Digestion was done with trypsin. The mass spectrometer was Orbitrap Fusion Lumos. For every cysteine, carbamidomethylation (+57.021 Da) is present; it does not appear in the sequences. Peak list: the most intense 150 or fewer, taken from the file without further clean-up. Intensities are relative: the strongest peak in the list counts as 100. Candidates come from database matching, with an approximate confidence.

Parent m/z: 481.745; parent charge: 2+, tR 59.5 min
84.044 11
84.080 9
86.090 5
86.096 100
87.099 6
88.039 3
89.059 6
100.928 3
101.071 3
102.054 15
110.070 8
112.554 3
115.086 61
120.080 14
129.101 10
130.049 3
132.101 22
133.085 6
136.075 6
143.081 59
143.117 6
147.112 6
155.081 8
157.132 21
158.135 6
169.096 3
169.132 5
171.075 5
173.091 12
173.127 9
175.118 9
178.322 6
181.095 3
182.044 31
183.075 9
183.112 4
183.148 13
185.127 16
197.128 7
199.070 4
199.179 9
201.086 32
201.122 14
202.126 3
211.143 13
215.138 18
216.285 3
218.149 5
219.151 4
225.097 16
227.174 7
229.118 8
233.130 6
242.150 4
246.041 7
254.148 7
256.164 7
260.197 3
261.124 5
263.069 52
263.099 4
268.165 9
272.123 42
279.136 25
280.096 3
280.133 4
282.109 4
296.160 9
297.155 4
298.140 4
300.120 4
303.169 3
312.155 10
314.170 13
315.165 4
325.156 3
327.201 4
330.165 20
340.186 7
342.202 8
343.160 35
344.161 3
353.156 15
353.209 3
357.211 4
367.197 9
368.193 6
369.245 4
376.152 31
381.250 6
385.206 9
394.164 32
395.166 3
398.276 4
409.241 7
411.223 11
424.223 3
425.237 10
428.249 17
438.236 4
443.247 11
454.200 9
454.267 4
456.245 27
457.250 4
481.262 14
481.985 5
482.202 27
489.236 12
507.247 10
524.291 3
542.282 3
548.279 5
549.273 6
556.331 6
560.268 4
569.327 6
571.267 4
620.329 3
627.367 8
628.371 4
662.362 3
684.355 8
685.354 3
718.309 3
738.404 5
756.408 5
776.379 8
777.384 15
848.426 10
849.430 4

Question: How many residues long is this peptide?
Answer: 9 residues long.

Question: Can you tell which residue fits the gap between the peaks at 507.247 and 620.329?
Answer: Gap of 113.082 observed, consistent with residue mass 113.084 for leucine or isoleucine (L/I).

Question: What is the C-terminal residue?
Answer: Leucine or isoleucine (L/I).

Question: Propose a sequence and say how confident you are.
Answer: AAEALIDM[+15.9949]L
ID confidence: 0.99

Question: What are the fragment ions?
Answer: immonium E-H2O 84.044, immonium L/I 86.096, immonium L/I 13C 87.099, immonium D 88.039, immonium E 102.054, a2 115.086, y1 132.101, b2 143.081, y2-CH4SO 215.138, y2-H2O 261.124, b3 272.123, y2 279.136, int EAL-H2O 296.160, int EAL 314.170, a4 315.165, y3-CH4SO 330.165, int LID 342.202, b4 343.160, b4 13C 344.161, y3-H2O 376.152, int AEAL 385.206, y3 394.164, y3 13C 395.166, a5 428.249, b5-H2O 438.236, y4-CH4SO 443.247, b5 456.245, b5 13C 457.250, y4-H2O 489.236, y4 507.247, y5-CH4SO 556.331, b6 569.327, y5 620.329, y6-CH4SO 627.367, y6-CH4SO 13C 628.371, b7 684.355, b7 13C 685.354, y7-CH4SO 756.408